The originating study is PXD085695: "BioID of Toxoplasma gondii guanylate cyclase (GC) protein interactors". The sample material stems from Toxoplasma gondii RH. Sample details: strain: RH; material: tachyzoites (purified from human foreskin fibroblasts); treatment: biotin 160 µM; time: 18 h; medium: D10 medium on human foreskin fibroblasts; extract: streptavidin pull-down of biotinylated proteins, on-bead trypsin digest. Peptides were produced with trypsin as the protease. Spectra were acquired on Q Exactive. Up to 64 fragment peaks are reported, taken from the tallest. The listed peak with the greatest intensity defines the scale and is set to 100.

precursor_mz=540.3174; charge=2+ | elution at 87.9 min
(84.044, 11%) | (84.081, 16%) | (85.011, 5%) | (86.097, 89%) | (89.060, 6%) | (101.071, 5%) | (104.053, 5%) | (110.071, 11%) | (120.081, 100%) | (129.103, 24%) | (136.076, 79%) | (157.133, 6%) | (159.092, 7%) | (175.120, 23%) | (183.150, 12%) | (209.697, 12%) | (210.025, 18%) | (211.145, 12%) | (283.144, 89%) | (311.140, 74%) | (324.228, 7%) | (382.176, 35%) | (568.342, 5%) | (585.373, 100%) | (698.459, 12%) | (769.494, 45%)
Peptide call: FYALPILSR
Estimated probability: 0.99
Elemental formula: C53H82N12O12
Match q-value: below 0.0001
Protein match: Cytochrome p450 superfamily protein (BN1205_100900, A0A125YN28)
Location: 424-432
Neutral mass: 1078.620 Da
Order not fixed by the main ion series: F1-Y2, P5-S8
Matched peaks:
86.097  imm(L/I)
120.081  imm(F)
136.076  imm(Y)
175.120  y1
183.150  internal-LP-CO
211.145  internal-LP
283.144  a2
311.140  b2
324.228  internal-LPI
382.176  b3
568.342  y5-NH3
585.373  y5
698.459  y6
769.494  y7